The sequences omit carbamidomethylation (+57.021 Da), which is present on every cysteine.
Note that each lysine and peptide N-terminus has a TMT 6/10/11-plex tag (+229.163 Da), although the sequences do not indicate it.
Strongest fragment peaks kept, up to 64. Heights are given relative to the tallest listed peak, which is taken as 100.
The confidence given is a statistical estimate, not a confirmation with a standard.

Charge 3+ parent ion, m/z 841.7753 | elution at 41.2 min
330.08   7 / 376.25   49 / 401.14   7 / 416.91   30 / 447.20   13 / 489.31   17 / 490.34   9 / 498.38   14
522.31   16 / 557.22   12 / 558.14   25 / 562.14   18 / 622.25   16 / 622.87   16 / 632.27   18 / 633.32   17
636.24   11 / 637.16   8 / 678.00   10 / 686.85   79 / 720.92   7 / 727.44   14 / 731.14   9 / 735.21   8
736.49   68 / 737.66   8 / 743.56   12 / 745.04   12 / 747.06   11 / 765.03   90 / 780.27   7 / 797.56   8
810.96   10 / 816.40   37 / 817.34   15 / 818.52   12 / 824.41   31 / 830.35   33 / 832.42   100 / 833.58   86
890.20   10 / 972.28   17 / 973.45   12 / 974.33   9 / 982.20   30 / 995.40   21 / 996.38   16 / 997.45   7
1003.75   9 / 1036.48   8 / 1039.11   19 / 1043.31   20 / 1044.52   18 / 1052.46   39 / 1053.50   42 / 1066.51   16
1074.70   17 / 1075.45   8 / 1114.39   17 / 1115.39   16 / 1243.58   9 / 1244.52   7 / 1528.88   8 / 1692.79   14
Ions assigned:
* 376.25 = y1+
* 489.31 = y2+
* 636.24 = y3+
* 735.21 = y4+
* 832.42 = y5+
* 416.91 = y5++
* 995.40 = y6+
* 498.38 = y6++
* 1052.46 = y7+
* 731.14 = b5+
* 972.28 = b7+
* 1043.31 = b8+
* 522.31 = b8++
* 1114.39 = b9+
* 558.14 = b9++
* 1243.58 = b10+
* 622.25 = b10++
* 686.85 = b11++
* 736.49 = b12++
* 1528.88 = b13+
* 765.03 = b13++
* 1074.70 = b18++
* 727.44 = b12-H2O++
* 973.45 = b7+ M+1
* 996.38 = y6+ M+1
* 1244.52 = b10+ M+1
Assignment: DVDDGLQAAEEVGYPVM[Oxidation]IK
P(correct): 99%
Error: +2.4 ppm
Matched intensity: 54%
Bond coverage: 13 of 18
From protein: Acetyl-CoA carboxylase 1 (ACACA, Q13085)
Order not shown by the fragments: D1-G5, L6-Q7

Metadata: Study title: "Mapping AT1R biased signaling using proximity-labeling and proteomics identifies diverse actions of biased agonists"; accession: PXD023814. The biological material was derived from Homo sapiens. The sample: material: cells (streptavidin-enriched proximity-labeled proteins); genotype: doxycycline-inducible AT1R-APEX overexpression; extract: biotin-streptavidin enrichment; method: TMT multiplexed labeling, Orbitrap. Cleaved with trypsin. The experiment used CID for fragmentation. Fragment tolerance: 0.5 m/z.